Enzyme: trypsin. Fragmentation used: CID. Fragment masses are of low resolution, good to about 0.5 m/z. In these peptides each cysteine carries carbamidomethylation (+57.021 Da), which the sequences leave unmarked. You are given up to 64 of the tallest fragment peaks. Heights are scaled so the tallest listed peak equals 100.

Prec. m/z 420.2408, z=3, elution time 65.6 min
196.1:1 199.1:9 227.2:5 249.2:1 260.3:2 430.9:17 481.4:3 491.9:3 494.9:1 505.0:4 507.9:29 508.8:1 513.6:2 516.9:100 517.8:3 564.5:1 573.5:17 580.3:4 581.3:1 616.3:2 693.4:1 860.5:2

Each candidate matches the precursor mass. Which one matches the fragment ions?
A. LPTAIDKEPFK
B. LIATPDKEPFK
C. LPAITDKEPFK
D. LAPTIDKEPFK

B, namely LIATPDKEPFK. Tally of matched b and y ions: 3 for A, 8 for B, 3 for C and 3 for D.

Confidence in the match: 99%
Annotated peaks: 199.1 a2+, 227.2 b2+, 430.9 y7++, 481.4 y8++, 507.9 y9-H2O++, 516.9 y9++, 573.5 y10++, 860.5 y7+